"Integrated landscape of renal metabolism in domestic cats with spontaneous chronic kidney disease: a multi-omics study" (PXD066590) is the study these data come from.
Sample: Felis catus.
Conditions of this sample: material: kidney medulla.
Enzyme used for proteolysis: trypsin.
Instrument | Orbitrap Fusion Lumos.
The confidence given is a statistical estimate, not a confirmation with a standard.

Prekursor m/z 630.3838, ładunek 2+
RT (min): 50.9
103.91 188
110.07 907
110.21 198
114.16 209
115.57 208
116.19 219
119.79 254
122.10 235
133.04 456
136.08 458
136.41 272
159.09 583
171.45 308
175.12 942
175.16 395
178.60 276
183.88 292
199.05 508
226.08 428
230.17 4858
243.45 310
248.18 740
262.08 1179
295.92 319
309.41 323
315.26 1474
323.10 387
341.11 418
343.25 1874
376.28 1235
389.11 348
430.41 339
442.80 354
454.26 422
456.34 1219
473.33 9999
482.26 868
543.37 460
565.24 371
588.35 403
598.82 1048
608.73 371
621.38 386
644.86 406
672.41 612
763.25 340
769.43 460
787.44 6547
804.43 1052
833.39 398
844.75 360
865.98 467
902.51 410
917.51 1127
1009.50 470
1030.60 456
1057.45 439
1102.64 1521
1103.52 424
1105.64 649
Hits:
  [+229.1629]-ILSEDPK[+229.1629]: 0.98
Modified residues: a TMT 6/10/11-plex tag on the N-terminus and a TMT 6/10/11-plex tag on K7
Monoisotopic mass: 1258.7538 Da
Error: -0.6 ppm
Bond coverage: 6 of 6
Order not fixed by the main ion series: none
Assignments:
* 230.17 = cleaved tag
* 315.26 = a1
* 343.25 = b1
* 376.28 = y1
* 456.34 = b2
* 473.33 = y2
* 543.37 = b3
* 588.35 = y3
* 621.38 = precursor-H2O 2+
* 672.41 = b4
* 769.43 = b5-H2O
* 787.44 = b5
* 804.43 = y5
* 917.51 = y6